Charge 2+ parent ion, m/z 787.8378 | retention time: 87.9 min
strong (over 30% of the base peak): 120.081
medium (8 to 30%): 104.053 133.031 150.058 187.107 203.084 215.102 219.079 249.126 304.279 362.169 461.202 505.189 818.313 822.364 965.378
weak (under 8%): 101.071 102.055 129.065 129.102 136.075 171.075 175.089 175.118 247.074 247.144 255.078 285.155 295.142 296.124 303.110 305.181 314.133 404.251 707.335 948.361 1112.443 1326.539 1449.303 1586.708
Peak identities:
150.058,y1 +M
249.126,y2 +V
203.084,b2 +MA
505.189,b5 +MGN
818.313,b8 +PSE
965.378,b9 +F
1112.443,b10 +F
1326.539,b12 +VD
948.361,b9-NH3
175.089,a2
187.107,internal-VD-CO
215.102,internal-VD
247.144,internal-FV
295.142,internal-FF
296.124,internal-PSE-H2O
303.110,internal-MGN
314.133,internal-PSE
362.169,internal-FVD
461.202,internal-PSEF
707.335,internal-PSEFFV
102.055,Imm-E
104.053,Imm-M
120.081,Imm-F
Rank 1: MAMGNPSEFFVDVM 99%
Molecular formula: C69H103N15O21S3 | Monoisotopic mass: 1573.6615 Da | Matched intensity: 74% | Bond coverage: 7 of 13 | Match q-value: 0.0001 | Precursor neutral mass: 1573.661 Da | Residues whose order the peaks leave open: M1-A2, M3-N5, P6-E8, V11-D12

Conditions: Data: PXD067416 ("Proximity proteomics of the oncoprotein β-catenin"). Species: Homo sapiens. Recorded for this sample: strain: HEK293T; material: cells, streptavidin pull-down of biotinylated proteins; treatment: biotin; dose: 500 µM biotin; time: 0.5 h biotin labelling; medium: DMEM with 10% fetal bovine serum. Proteolysis was carried out with trypsin. Spectra from LTQ Orbitrap Velos, fragmentation method HCD.